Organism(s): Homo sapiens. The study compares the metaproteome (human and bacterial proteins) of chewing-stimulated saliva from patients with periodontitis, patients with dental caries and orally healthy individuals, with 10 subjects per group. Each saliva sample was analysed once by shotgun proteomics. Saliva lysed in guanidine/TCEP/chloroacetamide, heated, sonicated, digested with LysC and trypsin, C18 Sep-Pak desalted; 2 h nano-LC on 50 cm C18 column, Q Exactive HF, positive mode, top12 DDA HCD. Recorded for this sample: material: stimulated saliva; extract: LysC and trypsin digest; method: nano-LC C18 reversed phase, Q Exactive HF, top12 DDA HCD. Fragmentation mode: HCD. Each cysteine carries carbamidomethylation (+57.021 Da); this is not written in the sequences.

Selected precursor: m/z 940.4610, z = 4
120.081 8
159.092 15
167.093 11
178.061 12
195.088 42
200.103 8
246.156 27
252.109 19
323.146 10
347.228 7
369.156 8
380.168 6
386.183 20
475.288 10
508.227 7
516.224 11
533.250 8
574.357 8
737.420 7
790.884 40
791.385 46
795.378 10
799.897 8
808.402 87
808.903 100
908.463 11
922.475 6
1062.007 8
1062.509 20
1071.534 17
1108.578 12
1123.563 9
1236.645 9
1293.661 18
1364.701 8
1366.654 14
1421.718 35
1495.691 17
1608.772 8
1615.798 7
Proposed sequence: FMPSDRALVFVDNHDNQRGHGAGGASILTFWDAR as its M+1 isotope (prob. 0.85)
Molecular formula: C165H245N51O49S
Bond coverage: 9 of 33
Precursor neutral mass: 3757.815 Da (M+1 peak)
Fragment assignments:
120.081 8 Imm-F
159.092 15 Imm-W
167.093 11 ?
178.061 12 ?
195.088 42 ?
200.103 8 ?
246.156 27 y2
252.109 19 GHG internal
323.146 10 GHGA internal
347.228 7 ?
369.156 8 ?
380.168 6 ?
386.183 20 ?
475.288 10 ?
508.227 7 ?
516.224 11 ?
533.250 8 ?
574.357 8 ?
737.420 7 ?
790.884 40 ?
791.385 46 ?
795.378 10 y6
799.897 8 y16-NH3^2+
808.402 87 y16^2+
808.903 100 y16^2+ M+1
908.463 11 y7
922.475 6 ?
1062.007 8 ?
1062.509 20 ?
1071.534 17 ?
1108.578 12 y9
1123.563 9 ?
1236.645 9 y11
1293.661 18 y12
1364.701 8 y13
1366.654 14 ?
1421.718 35 y14
1495.691 17 ?
1608.772 8 ?
1615.798 7 y16